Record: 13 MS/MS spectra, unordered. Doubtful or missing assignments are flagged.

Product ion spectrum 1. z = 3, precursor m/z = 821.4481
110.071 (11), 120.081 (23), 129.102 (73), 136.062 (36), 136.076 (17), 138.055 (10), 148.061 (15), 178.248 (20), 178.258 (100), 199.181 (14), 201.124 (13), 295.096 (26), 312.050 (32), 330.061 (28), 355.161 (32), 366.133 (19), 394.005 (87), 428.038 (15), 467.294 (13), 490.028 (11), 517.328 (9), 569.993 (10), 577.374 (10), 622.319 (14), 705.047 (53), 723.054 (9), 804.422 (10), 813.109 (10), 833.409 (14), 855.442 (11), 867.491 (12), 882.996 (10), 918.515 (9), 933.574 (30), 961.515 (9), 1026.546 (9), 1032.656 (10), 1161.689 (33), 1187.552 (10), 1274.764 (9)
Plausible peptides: {"LPGLPLVTAAVELPEQPAVTVAM(ox)E selected as M+1": "90%"}
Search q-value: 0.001
Assigned peaks:
1161.689 b12
933.574 b10
295.096 y2
366.133 y3
148.061 y1
833.409 y8
1187.552 y11
1274.764 b13

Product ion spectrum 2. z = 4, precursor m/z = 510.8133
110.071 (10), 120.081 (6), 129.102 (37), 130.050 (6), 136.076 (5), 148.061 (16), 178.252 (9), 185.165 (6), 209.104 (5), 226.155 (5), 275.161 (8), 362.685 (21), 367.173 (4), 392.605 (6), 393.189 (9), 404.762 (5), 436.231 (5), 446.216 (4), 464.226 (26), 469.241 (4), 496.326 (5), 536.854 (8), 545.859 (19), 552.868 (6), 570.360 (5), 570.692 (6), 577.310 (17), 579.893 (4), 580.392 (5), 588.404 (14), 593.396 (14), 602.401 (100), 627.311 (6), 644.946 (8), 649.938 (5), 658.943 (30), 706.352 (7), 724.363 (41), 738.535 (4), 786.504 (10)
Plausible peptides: {"LVLRKKPPGTLLPSAHAIE": "90%"}
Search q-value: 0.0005
Assigned peaks:
602.401 b11++
724.363 y7
658.943 b12++
464.226 int. PSAHA
362.685 y7++
545.859 b10++
577.310 int. PSAHAI
148.061 y1
593.396 b11-H2O++
786.504 b15++
110.071 immonium H
393.189 int. PSAH
536.854 b10-H2O++
706.352 y7-H2O
130.050 y1-H2O
185.165 a2
570.692 b16+++ iso1
627.311 y6
226.155 int. KP
209.104 int. AH
649.938 b12-H2O++
570.360 b16+++
367.173 int. SAHA
469.241 y4
738.535 b6

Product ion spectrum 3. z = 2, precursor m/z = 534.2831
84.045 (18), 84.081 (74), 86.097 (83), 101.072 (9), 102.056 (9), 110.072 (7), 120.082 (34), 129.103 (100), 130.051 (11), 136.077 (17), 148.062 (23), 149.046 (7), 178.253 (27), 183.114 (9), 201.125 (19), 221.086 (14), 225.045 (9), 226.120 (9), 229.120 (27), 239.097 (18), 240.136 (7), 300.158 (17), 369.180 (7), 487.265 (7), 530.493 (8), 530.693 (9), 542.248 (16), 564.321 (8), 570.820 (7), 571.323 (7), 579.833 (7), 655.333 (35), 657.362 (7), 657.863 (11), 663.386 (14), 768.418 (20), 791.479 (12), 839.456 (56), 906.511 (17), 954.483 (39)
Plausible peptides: {"LDALLASLTE with a sodium ion in place of a proton (+21.982 Da); the site is not settled": "90%"}
Assigned peaks:
86.097 immonium L/I
839.456 y8
954.483 y9
655.333 y6
229.120 b2
768.418 y7
201.125 a2
300.158 b3
542.248 y5

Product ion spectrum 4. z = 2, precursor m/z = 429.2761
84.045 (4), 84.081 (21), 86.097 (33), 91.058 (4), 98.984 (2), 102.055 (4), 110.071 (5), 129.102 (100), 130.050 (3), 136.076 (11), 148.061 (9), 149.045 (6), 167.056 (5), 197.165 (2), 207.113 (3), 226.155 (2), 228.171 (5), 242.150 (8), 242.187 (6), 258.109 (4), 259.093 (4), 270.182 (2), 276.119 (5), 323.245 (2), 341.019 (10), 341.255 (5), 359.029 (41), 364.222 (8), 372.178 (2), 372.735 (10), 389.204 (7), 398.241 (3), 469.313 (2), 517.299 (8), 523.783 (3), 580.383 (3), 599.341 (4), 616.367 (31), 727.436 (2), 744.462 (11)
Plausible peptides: {"LKVKLQE": "99%"}
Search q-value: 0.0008
Assigned peaks:
86.097 immonium L/I
616.367 y5
84.081 immonium K-NH3
744.462 y6
372.735 y6++
148.061 y1
517.299 y4
364.222 y6-NH3++
389.204 y3
242.187 b2
341.255 b3
276.119 y2
258.109 y2-H2O
259.093 y2-NH3
84.045 immonium E-H2O
102.055 immonium E
599.341 y5-NH3
130.050 y1-H2O
372.178 y3-NH3
469.313 int. VKLQ
323.245 b3-H2O
727.436 y6-NH3

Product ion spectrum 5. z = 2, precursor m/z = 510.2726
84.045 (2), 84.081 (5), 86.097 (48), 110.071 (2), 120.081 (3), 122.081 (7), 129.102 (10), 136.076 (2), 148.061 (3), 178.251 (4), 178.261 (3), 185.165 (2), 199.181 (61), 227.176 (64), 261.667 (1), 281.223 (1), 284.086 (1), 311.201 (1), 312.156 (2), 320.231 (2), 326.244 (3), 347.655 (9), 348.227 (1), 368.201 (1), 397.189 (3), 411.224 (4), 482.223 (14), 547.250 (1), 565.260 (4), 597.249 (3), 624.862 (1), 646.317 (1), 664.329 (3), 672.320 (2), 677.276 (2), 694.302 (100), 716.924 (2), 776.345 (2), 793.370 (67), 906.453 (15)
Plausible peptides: unknown

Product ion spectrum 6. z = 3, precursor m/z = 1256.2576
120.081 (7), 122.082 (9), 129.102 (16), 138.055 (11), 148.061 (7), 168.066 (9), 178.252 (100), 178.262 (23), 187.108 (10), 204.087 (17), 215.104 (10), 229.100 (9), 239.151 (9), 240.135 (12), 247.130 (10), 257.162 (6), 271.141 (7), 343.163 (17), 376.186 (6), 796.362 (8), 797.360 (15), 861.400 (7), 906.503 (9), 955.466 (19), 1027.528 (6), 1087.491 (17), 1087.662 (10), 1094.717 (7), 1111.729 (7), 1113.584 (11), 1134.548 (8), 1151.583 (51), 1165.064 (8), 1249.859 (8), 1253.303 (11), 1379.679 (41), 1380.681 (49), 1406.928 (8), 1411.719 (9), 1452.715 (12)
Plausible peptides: {"DVQKPPLQMDNSVFLDDDSNQPMPVSRFFGNVE selected as M+1": "90%"}
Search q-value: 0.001
Assigned peaks:
1151.583 y10
1380.681 y12 iso1
1379.679 y12
955.466 y8
343.163 b3
1452.715 b13
187.108 a2
247.130 y2
215.104 b2
906.503 b8
148.061 y1
271.141 int. GNV
120.081 immonium F
376.186 int. FLD

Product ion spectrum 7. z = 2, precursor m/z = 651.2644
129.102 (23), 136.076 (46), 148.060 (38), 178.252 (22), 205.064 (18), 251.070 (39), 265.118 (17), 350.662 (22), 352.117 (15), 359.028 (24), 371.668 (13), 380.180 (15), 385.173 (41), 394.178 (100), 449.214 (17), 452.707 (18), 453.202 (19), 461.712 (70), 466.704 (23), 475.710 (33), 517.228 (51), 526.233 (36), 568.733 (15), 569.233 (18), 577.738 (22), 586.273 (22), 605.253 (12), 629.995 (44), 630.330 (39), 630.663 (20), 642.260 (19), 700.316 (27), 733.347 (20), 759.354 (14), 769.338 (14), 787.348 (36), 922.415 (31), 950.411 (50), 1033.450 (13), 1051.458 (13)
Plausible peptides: {"YERHNSYTCE": "99%"}
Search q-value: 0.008
Assigned peaks:
394.178 b6++
517.228 b8-H2O++
950.411 b7
136.076 immonium Y
385.173 b6-H2O++
251.070 y2
148.060 y1
526.233 b8++
787.348 b6
475.710 b7++
922.415 a7
700.316 b5
466.704 b7-H2O++
577.738 b9++
586.273 b4
350.662 b5++
642.260 p-H2O++
205.064 int. TC
569.233 b9-H2O++ iso1
265.118 a2
449.214 b3
568.733 b9-H2O++
352.117 y3
769.338 b6-H2O
759.354 a6
1033.450 b8-H2O
1051.458 b8

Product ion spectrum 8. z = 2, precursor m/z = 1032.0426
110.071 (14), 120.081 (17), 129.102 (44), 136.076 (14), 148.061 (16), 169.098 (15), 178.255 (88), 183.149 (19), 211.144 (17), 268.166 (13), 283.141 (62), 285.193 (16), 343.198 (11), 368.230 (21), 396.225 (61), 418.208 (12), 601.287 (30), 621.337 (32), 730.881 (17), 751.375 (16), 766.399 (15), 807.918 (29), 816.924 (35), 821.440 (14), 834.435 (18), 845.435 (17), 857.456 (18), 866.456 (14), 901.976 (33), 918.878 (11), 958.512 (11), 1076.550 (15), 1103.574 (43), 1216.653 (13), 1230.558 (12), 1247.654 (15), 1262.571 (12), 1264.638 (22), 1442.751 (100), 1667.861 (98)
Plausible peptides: {"LPGQPGAPELPGQPVATVALE plus a sodium ion in place of a proton (+21.982 Da), site not determined": "40%"}
Assigned peaks:
1442.751 y14
1667.861 y17
283.141 int. PGQ
396.225 b4
1103.574 y11
621.337 b7
368.230 a4
183.149 a2
211.144 b2
821.440 y8
1216.653 y12
268.166 b3
343.198 int. ATVA

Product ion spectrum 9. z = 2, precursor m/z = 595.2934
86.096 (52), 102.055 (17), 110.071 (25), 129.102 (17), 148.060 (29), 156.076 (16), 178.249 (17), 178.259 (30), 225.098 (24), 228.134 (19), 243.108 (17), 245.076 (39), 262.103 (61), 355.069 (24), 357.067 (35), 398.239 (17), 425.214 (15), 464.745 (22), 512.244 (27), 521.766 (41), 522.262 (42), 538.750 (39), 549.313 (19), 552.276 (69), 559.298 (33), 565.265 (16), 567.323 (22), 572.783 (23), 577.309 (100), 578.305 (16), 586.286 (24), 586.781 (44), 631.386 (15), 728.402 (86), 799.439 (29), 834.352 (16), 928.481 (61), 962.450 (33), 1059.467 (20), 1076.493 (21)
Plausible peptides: {"INKRTN(deam)AENE": "98%"}
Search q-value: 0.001
Assigned peaks:
728.402 b6
262.103 y2
928.481 b8
86.096 immonium L/I
586.781 p-NH3++
521.766 b9++
538.750 y9++
245.076 y2-NH3
962.450 y8
148.060 y1
799.439 b7
586.286 p-H2O++
464.745 b8++
1076.493 y9
1059.467 y9-NH3
228.134 b2
102.055 immonium E
834.352 y7

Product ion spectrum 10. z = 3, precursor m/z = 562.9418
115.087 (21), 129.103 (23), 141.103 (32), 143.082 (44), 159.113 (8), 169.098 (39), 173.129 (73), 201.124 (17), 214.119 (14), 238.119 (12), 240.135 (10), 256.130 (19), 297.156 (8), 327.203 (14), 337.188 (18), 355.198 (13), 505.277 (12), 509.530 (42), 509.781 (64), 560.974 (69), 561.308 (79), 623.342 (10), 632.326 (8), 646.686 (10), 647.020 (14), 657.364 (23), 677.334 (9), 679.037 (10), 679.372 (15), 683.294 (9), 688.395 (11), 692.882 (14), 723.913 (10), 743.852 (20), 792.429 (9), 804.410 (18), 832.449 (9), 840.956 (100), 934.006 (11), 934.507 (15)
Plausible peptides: {"SITC(cam)NVAHPASSTKVD": "55%"}
Assigned peaks:
173.129 a2
743.852 y14++
804.410 y8
201.124 b2

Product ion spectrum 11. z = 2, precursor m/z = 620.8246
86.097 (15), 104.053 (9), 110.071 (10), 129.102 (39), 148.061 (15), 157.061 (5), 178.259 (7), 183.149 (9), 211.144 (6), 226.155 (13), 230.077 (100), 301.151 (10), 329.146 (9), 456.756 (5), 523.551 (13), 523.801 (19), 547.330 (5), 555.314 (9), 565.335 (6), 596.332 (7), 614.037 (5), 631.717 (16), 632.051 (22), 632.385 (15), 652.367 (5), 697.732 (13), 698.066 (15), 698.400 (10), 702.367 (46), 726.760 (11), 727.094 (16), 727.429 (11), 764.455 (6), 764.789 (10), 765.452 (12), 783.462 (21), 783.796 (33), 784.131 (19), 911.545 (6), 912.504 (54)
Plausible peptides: {"NN(deam)VPLPKESLE": "60%", "N(deam)NVPLPKESLE": "20%"}
Positional isomers that this scan does not fully resolve.
Assigned peaks for the first candidate:
230.077 b2
912.504 y8
702.367 y6
148.061 y1
86.097 immonium L/I
301.151 a3
329.146 b3
555.314 int. PKESL
565.335 int. PLPKE
652.367 int. PLPKES
456.756 y8++

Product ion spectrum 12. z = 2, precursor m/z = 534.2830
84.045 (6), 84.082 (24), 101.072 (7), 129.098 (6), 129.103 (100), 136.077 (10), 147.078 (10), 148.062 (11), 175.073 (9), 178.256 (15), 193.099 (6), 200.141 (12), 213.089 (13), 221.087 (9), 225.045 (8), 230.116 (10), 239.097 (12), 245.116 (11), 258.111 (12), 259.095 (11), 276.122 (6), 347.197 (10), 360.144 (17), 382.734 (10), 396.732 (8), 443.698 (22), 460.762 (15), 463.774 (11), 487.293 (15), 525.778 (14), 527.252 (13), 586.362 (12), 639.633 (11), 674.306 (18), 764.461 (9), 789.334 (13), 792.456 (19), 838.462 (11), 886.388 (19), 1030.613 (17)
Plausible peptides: {"TQLRHGVQE": "99%"}
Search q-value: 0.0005
Assigned peaks:
792.456 b7
460.762 b8++
525.778 p-NH3++
213.089 b2-NH3
258.111 y2-H2O
148.062 y1
838.462 y7
259.095 y2-NH3
347.197 b6++
230.116 b2
764.461 a7
396.732 b7++
101.072 immonium Q
276.122 y2
84.045 immonium E-H2O

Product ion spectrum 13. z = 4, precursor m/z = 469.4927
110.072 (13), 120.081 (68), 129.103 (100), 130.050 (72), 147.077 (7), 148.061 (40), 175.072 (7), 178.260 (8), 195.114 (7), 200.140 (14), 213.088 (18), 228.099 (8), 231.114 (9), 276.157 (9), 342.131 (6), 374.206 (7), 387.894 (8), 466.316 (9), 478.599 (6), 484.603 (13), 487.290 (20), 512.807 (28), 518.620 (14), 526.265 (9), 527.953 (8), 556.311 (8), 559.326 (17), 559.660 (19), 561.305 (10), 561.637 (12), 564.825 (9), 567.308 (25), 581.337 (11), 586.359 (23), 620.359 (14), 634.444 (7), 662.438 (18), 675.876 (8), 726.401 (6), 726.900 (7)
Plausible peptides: {"SSAKIVKPNGEKPDEFE": "99%"}
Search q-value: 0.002
Assigned peaks:
130.050 y1-H2O
120.081 immonium F
148.061 y1
586.359 b6
487.290 b5
213.088 int. PD
200.140 int. AK
620.359 b12++
484.603 b14+++
526.265 int. PNGEK
228.099 b3-H2O
556.311 b11++
374.206 b4
175.072 b2
147.077 a2
726.900 b14++ iso1
342.131 int. PDE
726.401 b14++

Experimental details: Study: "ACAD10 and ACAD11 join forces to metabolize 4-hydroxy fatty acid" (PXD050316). Organism: Homo sapiens. The study examines how ACAD10 and ACAD11 metabolize 4-hydroxy fatty acids and how ACAD10 is internally cleaved during maturation. This dataset contains proteomic analysis of HA-tagged ACAD10 pulled down from HepG2 cells, used to map the internal cleavage site of ACAD10 by searching with trypsin or GluC (semi-specific) digestion settings. Sample conditions: material: cell lysate affinity pull-down; extract: anti-HA pull-down. Protease for the digest: Glu-C. Which instrument and fragmentation? Orbitrap Fusion Lumos and HCD.